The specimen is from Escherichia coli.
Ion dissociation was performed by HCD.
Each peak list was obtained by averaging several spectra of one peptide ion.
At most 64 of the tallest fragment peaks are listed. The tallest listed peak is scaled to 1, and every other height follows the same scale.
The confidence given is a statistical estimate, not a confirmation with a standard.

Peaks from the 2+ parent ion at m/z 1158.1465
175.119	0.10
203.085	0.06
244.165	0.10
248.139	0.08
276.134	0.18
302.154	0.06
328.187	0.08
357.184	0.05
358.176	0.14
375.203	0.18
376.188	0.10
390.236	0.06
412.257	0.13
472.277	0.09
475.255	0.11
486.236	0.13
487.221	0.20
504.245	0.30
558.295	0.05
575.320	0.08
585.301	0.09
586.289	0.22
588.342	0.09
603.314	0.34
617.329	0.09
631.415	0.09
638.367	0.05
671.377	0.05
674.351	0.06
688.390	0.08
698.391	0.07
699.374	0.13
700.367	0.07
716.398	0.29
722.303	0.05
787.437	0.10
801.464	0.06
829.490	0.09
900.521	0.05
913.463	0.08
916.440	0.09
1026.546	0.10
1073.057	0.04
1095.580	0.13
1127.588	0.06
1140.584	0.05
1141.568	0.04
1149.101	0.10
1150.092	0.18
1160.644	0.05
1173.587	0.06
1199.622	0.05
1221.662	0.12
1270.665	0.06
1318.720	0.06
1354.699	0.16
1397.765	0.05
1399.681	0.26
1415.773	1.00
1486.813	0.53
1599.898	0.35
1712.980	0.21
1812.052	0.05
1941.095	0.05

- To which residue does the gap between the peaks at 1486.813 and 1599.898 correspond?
  The gap amounts to 113.085; the matching residue is leucine or isoleucine (L/I) at residue mass 113.084.

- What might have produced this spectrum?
  #1 QFVEVIIAPSASEEALKITAAK | 99%

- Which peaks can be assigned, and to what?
  248.139: a2 | 276.134: b2 | 328.187: int. VEV | 358.176: b3-17 | 375.203: b3 | 376.188: int. FVE | 390.236: y4 | 475.255: int. FVEV | 486.236: b4-18 | 487.221: b4-17 | 504.245: b4 | 575.320: a5 | 585.301: b5-18 | 586.289: b5-17 | 603.314: b5 | 631.415: y6 | 698.391: b6-18 | 699.374: b6-17 | 700.367: b6-17 13C | 716.398: b6 | 829.490: b7 | 900.521: b8 | 1160.644: y11 | 1318.720: y13 | 1354.699: b13-17 | 1397.765: y14-18 | 1415.773: y14 | 1486.813: y15 | 1599.898: y16 | 1712.980: y17 | 1812.052: y18 | 1941.095: y19

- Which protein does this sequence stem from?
  Bifunctional purine biosynthesis protein PurH (purH, P15639), residues 338 to 359.

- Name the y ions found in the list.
  y4, y6, y11, y13, y14, y15, y16, y17, y18 and y19.

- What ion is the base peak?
  You are looking at y14 at m/z 1415.773, which corresponds to the last 14 residues (PSASEEALKITAAK), charge 1+.